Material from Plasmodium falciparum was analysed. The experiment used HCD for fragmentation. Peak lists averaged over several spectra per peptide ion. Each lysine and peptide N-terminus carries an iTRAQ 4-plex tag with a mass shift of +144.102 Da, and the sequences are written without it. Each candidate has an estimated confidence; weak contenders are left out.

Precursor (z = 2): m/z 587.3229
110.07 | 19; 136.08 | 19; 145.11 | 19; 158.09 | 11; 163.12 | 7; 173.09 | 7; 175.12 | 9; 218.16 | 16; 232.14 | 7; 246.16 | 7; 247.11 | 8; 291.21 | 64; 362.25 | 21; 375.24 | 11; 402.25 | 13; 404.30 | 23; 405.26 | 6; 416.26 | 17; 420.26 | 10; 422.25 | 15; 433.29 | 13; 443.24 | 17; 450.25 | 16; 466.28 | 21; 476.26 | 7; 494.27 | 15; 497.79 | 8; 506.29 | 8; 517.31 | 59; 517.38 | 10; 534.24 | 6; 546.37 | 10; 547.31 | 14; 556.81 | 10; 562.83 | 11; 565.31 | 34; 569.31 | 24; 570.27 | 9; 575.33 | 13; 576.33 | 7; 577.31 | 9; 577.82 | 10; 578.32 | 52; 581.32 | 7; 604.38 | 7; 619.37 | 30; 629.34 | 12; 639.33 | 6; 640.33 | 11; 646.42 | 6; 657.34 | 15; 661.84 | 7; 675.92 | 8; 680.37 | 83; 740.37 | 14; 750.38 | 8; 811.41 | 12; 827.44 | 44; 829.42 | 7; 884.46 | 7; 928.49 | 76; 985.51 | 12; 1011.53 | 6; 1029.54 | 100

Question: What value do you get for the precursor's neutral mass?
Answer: Result 1172.631 Da; calc: (m/z − 1.00728) × 2.

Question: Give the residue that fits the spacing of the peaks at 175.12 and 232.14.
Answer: The spacing comes out at 57.02. That corresponds to glycine (G), residue mass 57.02.

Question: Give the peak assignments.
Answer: 175.12 y1 | 232.14 y2 | 416.26 y4 | 517.31 y5 | 680.37 y6 | 827.44 y7 | 928.49 y8 | 246.16 b1 | 494.27 b3 | 657.34 b4 | 829.42 b6 | 158.09 y1-NH3 | 476.26 b3-H2O | 639.33 b4-H2O | 740.37 b5-H2O | 811.41 b6-H2O | 218.16 a1 | 466.28 a3 | 629.34 a4 | 578.32 prec-H2O++ | 173.09 internal TA | 136.08 imm Y | 145.11 cleaved tag

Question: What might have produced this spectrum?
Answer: TTFYTALGR (prob. 99%)